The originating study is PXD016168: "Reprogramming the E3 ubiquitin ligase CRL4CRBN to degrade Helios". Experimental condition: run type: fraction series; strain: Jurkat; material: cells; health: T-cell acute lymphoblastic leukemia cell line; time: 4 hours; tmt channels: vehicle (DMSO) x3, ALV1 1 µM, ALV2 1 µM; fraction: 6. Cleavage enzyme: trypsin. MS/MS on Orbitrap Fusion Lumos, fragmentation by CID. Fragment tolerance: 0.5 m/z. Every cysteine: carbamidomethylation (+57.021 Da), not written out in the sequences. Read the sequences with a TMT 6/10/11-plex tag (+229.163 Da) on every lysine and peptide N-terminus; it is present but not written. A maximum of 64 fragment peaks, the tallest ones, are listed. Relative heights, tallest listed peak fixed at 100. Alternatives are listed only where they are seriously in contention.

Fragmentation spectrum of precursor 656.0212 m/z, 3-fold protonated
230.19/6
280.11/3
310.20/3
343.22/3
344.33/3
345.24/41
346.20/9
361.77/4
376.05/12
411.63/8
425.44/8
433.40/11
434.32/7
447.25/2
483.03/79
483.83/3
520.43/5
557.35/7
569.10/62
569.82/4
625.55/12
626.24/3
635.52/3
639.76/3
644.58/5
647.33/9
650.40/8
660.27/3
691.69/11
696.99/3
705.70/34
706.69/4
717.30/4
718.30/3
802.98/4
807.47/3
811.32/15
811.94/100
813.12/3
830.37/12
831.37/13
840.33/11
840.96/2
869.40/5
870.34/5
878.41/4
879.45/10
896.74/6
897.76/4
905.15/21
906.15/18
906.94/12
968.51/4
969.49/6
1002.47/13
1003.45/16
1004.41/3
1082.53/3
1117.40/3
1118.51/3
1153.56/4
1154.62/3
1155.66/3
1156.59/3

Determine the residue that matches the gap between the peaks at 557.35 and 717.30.
That is a gap of 159.95, so it matches cysteine (C) with carbamidomethylation (residue mass 160.03).

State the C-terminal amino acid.
Arginine, R.

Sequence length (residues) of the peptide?
A total of 13 residues.

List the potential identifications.
#1 KYVDGDLCPDGIR - almost certain, 99%

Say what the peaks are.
{"483.03": "b_4^2", "569.10": "b_6^2", "345.24": "y_3", "705.70": "b_8^2", "1003.45": "b_5-H2O", "811.32": "b_10^2", "1002.47": "y_9", "625.55": "b_7^2", "830.37": "y_7", "376.05": "b_2^2", "840.33": "b_11^2", "650.40": "p-H2O^3", "557.35": "y_5", "896.74": "b_12^2", "717.30": "y_6", "1117.40": "y_10", "1004.41": "b_5-H2O+i"}

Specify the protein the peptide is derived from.
Cation-independent mannose-6-phosphate receptor (IGF2R, P11717), residues 1454 to 1466.

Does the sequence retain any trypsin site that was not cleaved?
Cleavage did not occur after K1; the total is 1.

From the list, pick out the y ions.
y3, y5, y6, y7, y9 and y10.

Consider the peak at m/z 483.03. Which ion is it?
m/z 483.03 = b_4^2; the first 4 residues (KYVD), charge 2+.